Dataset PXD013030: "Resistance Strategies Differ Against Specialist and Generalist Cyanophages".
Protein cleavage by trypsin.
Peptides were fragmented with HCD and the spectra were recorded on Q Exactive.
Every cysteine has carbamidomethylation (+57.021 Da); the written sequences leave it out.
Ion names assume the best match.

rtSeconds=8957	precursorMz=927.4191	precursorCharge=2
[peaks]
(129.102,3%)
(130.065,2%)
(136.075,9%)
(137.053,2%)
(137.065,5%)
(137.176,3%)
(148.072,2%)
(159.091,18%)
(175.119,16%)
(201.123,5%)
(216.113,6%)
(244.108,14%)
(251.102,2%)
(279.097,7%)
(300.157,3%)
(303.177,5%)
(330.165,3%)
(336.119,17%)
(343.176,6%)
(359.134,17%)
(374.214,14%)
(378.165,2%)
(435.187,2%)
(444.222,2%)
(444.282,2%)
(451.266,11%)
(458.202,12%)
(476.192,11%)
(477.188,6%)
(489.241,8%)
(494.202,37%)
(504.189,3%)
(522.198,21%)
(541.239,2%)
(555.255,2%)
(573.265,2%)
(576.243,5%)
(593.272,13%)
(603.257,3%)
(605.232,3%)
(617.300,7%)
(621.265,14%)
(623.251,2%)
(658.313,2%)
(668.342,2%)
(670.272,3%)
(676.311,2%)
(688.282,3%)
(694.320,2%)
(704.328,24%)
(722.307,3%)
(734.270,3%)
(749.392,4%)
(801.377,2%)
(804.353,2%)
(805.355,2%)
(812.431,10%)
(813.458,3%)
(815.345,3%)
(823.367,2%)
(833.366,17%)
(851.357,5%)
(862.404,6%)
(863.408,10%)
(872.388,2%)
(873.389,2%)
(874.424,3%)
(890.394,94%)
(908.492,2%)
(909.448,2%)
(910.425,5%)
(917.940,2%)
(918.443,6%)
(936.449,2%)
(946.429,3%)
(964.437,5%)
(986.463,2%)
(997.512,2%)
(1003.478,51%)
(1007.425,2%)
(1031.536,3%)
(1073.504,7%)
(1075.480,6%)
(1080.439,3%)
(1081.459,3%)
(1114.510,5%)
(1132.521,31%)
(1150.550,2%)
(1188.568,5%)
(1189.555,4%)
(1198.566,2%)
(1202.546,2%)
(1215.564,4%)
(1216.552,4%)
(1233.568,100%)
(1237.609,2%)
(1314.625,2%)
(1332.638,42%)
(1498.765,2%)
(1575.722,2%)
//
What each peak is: 175.119 [y1 +R], 303.177 [y2 +Q], 374.214 [y3 +A], 489.241 [y4 +D], 617.300 [y5 +Q], 704.328 [y6 +S], 833.366 [y7 +E], 890.394 [y8 +G], 1003.478 [y9 +L], 1132.521 [y10 +E], 1233.568 [y11 +T], 1332.638 [y12 +V], 279.097 [b2 +YD], 336.119 [b3 +G], 522.198 [b4 +W], 621.265 [b5 +V], 722.307 [b6 +T], 851.357 [b7 +E], 964.437 [b8 +L], 872.388 [y8-H2O], 1114.510 [y10-H2O], 1215.564 [y11-H2O], 1216.552 [y11-NH3], 1314.625 [y12-H2O], 658.313 [y12-NH3++], 504.189 [b4-H2O], 603.257 [b5-H2O], 946.429 [b8-H2O], 251.102 [a2], 494.202 [a4], 593.272 [a5], 694.320 [a6], 936.449 [a8], 201.123 [int VT], 216.113 [int GW-CO], 244.108 [int GW], 300.157 [int ELG], 330.165 [int VTE], 343.176 [int GWV], 359.134 [int DGW], 444.222 [int GWVT], 458.202 [int DGWV], 136.075 [immonium Y], 159.091 [immonium W], 873.389 [y8-H2O M+1]
Top candidate: YDGWVTELGESQDAQR
Probability: 0.99
Modified residues: none | Elemental formula: C79H116N22O30 | Matched intensity: 77% | Backbone bonds with an ion: 14 of 15 | Stretches of unproven order: Y1-D2